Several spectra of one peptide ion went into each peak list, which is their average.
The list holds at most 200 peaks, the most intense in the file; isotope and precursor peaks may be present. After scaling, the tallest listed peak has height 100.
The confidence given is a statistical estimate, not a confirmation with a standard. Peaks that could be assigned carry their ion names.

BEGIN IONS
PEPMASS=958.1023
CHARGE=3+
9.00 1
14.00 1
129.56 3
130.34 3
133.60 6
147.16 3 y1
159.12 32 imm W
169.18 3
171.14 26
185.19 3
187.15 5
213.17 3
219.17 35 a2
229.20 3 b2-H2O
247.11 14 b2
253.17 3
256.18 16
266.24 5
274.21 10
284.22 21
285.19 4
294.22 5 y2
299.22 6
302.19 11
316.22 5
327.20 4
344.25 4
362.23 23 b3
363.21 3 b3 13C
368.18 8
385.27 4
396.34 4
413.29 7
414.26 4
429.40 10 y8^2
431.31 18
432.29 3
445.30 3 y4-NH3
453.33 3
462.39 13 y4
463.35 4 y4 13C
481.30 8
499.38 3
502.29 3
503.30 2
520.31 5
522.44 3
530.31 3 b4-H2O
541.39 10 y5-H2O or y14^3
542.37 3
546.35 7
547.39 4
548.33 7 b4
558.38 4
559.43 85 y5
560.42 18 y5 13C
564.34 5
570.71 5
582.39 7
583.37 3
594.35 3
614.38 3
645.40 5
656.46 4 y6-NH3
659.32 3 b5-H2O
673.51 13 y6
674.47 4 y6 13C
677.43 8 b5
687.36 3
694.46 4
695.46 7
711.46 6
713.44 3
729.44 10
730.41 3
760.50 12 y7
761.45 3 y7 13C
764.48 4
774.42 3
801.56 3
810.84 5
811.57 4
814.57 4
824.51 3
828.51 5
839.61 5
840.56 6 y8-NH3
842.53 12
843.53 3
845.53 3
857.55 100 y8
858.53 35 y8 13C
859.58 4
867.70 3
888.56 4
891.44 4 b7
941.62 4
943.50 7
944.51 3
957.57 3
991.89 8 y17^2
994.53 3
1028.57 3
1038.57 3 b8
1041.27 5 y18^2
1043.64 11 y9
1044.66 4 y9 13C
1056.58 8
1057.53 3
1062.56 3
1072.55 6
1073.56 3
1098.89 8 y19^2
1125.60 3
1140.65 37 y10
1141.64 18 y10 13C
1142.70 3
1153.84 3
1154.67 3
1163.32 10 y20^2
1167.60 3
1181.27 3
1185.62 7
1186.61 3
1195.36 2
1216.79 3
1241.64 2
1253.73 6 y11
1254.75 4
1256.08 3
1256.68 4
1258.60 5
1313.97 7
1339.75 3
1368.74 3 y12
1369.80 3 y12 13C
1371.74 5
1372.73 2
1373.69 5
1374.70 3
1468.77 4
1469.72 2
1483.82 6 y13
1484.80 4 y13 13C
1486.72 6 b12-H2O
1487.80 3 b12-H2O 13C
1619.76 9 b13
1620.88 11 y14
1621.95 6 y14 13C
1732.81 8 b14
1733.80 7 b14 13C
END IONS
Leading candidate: DMDWEDVFTLHDDLPWPSNPPAFK
Certainty: 0.99
PTMs: none | Formula: C133H182N30O40S | Calculated monoisotopic mass: 2871.2850 Da | Residues whose order the peaks leave open: D1-M2, T9-L10, P21-A22

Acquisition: The biological source of the sample is Zea mays. Fragmented using HCD. The fragment scans are low resolution (about ±0.5 m/z).